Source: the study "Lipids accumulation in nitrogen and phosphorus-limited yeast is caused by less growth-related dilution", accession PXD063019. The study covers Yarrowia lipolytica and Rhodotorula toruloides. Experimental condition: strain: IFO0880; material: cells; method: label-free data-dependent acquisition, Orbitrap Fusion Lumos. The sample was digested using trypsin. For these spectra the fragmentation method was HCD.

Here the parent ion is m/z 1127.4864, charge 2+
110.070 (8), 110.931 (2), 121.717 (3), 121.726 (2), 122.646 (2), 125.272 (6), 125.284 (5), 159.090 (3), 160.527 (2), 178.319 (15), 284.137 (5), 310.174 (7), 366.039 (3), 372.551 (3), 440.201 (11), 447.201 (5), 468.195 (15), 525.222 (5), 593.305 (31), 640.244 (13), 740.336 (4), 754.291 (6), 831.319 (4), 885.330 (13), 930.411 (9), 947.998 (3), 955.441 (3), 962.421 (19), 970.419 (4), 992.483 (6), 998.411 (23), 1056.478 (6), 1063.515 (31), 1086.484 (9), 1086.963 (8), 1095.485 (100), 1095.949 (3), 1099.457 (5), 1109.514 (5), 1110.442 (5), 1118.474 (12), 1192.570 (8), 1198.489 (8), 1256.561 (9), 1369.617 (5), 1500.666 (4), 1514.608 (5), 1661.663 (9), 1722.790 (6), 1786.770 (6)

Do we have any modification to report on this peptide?
Yes, the peptide is modified: oxidation on M15.

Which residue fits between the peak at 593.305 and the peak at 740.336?
Peak-to-peak difference 147.031; matches methionine (M) with oxidation, residue mass 147.035.

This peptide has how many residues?
Number of residues: 19.

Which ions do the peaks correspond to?
110.07 immonium H; 159.09 immonium W; 284.14 PW internal; 310.17 y2+; 440.20 a4+; 447.20 PWY internal; 468.20 b4+; 525.22 b5+; 593.31 y4+; 640.24 b6+; 740.34 y5+; 754.29 b7+; 885.33 b8+; 955.44 y7+; 962.42 y16++; 970.42 a9+; 992.48 y8-CH4SO+; 998.41 b9+; 1056.48 y8+; 1063.52 y9-CH4SO+; 1095.49 parent-CH4SO++; 1109.51 y9-H2O+; 1110.44 b10-NH3+; 1118.47 parent-H2O++; 1198.49 b11+; 1256.56 y10+; 1500.67 y12+; 1514.61 b14+; 1661.66 b15+; 1786.77 y15+

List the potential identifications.
SGWHGDNMIEATTNM(+15.99)PWYK
How sure: very high
Other possibilities: -

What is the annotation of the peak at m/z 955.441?
Identity of m/z 955.441: y7+ - the last 7 residues (TNMPWYK), charge 1+.

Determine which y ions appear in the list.
y2, y4, y5, y7, y8, y10, y12, y15 and y16.